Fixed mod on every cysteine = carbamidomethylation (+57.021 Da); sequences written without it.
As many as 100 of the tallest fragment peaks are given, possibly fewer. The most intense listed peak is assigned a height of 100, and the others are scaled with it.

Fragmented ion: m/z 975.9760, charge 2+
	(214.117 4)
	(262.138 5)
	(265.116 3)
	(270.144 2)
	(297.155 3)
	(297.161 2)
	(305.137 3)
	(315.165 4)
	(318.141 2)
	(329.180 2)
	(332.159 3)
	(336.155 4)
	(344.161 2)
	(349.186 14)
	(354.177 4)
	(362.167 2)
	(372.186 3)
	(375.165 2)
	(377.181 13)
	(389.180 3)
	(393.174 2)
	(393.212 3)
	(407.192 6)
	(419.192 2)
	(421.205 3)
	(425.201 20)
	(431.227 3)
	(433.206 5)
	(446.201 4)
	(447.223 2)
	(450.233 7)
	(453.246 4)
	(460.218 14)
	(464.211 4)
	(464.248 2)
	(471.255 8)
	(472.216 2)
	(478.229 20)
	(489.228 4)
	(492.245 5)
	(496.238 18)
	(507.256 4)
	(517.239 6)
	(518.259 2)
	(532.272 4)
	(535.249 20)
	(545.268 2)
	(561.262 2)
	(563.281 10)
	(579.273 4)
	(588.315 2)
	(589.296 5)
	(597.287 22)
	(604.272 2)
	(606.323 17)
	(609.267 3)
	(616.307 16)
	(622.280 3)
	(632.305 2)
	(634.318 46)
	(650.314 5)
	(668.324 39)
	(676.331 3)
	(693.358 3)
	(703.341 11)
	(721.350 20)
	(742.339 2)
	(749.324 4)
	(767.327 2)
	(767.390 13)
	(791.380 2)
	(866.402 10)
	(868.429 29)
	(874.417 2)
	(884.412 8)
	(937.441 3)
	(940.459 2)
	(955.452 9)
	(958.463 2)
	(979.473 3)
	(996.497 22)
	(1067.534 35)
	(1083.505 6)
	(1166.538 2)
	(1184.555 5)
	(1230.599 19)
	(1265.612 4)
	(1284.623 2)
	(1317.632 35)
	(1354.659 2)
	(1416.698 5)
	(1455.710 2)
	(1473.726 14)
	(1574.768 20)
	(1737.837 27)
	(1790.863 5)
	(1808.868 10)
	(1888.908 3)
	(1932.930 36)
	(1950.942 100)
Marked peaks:
b(3)	214.117
y(2)	262.138
int YT	265.116
int QTV	329.180
int AYT	336.155
a(4)	349.186
b(4)	377.181
int AYTG	393.174
y(3)-H2O	407.192
int YTGV	421.205
y(3)	425.201
a(5)	450.233
b(5)-H2O	460.218
int YAQT	464.211
b(5)	478.229
y(4)	496.238
a(6)	507.256
b(6)-H2O	517.239
b(6)	535.249
y(5)-H2O	579.273
y(5)	597.287
a(7)	606.323
b(7)-H2O	616.307
b(7)	634.318
y(6)-H2O	650.314
y(6)	668.324
a(8)	693.358
b(8)-H2O	703.341
b(8)	721.350
y(7)	767.390
b(9)-H2O	866.402
b(9)	884.412
b(10)-H2O	937.441
y(18)^2	940.459
b(10)	955.452
y(9)-NH3	979.473
y(9)	996.497
y(10)	1067.534
b(11)	1083.505
b(12)-H2O	1166.538
b(12)	1184.555
y(11)	1230.599
b(13)-H2O	1265.612
y(12)	1317.632
b(14)	1354.659
y(13)	1416.698
b(15)	1455.710
y(14)	1473.726
y(15)	1574.768
y(16)	1737.837
y(17)-H2O	1790.863
y(17)	1808.868
parent	1950.942
Proposed peptide: AAAYTGVSYAQTVATAYDK - 99%
Precursor error: +0.2 ppm
Bond coverage: 17 of 18
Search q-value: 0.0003
Source protein: S-layer protein (rsaA, P35828)
Cleavage: one end was not made by the enzyme
Order taken from the database: D18-K19

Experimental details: The material is from Caulobacter vibrioides NA1000. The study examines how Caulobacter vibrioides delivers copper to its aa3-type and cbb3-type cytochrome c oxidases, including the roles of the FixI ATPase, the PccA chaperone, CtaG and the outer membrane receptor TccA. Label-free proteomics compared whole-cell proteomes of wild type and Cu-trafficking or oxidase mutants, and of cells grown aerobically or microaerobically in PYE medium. Conditions of this sample: strain: NA1000; material: whole cells. The peptides come from proteins digested with trypsin. The instrument in this experiment was timsTOF Pro.